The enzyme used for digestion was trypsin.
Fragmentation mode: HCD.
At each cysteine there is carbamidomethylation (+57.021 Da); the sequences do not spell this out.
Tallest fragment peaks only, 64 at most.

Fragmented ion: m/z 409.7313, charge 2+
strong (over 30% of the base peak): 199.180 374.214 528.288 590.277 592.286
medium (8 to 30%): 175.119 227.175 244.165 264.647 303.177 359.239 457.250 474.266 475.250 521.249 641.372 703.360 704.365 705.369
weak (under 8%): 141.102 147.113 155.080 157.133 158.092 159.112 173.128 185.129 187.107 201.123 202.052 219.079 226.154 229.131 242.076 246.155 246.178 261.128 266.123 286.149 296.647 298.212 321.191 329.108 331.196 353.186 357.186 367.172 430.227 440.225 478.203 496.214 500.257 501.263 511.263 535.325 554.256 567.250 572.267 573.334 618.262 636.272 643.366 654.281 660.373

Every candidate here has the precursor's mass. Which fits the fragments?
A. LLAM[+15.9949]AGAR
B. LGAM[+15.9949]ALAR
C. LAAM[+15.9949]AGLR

LLAM[+15.9949]AGAR (A).

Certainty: 99%
Ions assigned: 157.133 int. LA-CO, 158.092 y(1)-NH3, 175.119 y(1), 185.129 int. LA, 199.180 a(2), 219.079 int. AM[+15.9949], 227.175 b(2), 229.131 y(2)-NH3, 246.155 y(2), 261.128 y(5)(2+), 264.647 y(6)-CH4SO(2+), 286.149 y(3)-NH3, 296.647 y(6)(2+), 298.212 b(3), 303.177 y(3), 321.191 y(7)-CH4SO(2+), 353.186 y(7)(2+), 357.186 y(4)-NH3, 374.214 y(4), 457.250 y(5)-CH4SO, 521.249 y(5), 528.288 y(6)-CH4SO, 592.286 y(6), 641.372 y(7)-CH4SO, 705.369 y(7)
Likely interfering peptide: LLDGSSPK (2+), giving 147.113 y(1), 244.165 y(2), 331.196 y(3), 475.250 y(5), 590.277 y(6), 703.360 y(7)